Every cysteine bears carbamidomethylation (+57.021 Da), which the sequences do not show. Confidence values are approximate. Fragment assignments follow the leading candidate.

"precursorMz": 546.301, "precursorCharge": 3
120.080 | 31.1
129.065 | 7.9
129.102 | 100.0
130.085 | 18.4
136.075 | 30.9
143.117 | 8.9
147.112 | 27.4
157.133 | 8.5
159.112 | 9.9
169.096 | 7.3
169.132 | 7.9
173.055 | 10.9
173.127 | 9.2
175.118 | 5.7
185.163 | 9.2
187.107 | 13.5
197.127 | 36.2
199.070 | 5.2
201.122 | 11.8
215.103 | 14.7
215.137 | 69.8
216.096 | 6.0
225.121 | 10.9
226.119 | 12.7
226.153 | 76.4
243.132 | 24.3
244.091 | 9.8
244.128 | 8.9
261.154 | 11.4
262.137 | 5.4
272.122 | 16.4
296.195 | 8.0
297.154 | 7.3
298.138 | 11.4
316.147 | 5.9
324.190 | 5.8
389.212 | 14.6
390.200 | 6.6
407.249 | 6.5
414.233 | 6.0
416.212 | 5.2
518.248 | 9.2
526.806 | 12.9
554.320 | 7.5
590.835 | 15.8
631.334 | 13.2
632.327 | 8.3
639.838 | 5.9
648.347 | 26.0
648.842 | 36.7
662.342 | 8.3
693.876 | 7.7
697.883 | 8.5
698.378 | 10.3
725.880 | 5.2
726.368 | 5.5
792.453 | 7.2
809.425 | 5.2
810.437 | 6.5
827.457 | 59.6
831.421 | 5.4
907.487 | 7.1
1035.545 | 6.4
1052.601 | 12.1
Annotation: {"147.112": "y_1 +K", "261.154": "y_2 +N", "389.212": "y_4 +GA", "518.248": "y_5 +E", "631.334": "y_6 +L", "827.457": "y_8 +PV", "414.233": "y_8²⁺", "1052.601": "y_10 +PK", "526.806": "y_10²⁺", "590.835": "y_12²⁺ +GA", "648.347": "y_13²⁺ +D", "697.883": "y_14²⁺ +V", "243.132": "b_2 +EL", "810.437": "b_8", "907.487": "b_9 +P", "129.102": "y_1-H2O", "130.085": "y_1-NH3", "244.128": "y_2-NH3", "639.838": "y_13-NH3²⁺", "225.121": "b_2-H2O", "324.190": "b_3-H2O", "215.137": "a_2", "226.119": "internal GAP", "244.091": "internal DGA", "272.122": "internal VDG", "698.378": "y_14²⁺+i"}
Assignment: ELVDGAPKPVLEGANK
Posterior probability: 99%
Modified residues: none
Calculated monoisotopic mass: 1635.8832 Da
Cleavages seen: 11 of 15
Stretches of unproven order: E1-L2, G5-A6, P7-K8, G13-A14

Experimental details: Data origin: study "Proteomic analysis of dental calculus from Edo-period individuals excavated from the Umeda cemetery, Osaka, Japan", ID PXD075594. Conditions of this sample: organism: Homo sapiens; material: dental calculus (archaeological). Protein cleavage by trypsin. Fragmentation was carried out by HCD, with Q Exactive Plus as the instrument.